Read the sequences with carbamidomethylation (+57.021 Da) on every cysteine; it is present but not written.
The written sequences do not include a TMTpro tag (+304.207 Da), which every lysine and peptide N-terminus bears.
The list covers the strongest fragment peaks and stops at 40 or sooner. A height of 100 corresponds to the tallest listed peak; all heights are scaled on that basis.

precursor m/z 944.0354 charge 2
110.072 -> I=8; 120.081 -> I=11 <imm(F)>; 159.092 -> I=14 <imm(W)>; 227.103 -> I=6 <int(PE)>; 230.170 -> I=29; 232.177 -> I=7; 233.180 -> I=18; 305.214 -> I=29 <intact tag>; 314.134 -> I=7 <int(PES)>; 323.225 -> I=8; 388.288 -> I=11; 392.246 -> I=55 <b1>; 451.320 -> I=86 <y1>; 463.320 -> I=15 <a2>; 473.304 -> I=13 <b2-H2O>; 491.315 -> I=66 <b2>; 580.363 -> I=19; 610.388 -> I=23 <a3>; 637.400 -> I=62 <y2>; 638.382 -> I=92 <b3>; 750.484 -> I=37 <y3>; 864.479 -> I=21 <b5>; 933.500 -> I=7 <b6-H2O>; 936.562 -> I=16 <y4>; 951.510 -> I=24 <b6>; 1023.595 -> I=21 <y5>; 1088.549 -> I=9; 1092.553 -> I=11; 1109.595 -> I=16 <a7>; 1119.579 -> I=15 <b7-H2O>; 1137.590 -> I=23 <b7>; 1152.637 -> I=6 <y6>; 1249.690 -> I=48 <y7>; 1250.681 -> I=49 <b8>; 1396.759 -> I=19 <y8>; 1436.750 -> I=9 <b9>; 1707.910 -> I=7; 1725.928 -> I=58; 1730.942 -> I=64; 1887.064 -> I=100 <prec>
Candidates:
1. SVFPESWLWK [0.99]
Formula: C80[13C]14H137N15[15N]4O21 | Calculated monoisotopic mass: 1886.0588 Da | Mass error: -1.3 ppm | Protein match: Complement C4-A (LOC103063425, A0A9F2QY64) | Residues: 759-768 | Taxon: Python bivittatus | Order taken from the database: none

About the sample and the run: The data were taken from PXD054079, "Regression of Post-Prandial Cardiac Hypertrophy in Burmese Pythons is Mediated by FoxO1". organism=Python bivittatus. Conditions of this sample: material: heart ventricle tissue; mixed: pooled feeding timepoints (TMT multiplex). The protease used was trypsin. Acquired on Q Exactive HF-X. The peak lists were processed by MaxQuant, which moves fragments of known charge to their 1+ m/z.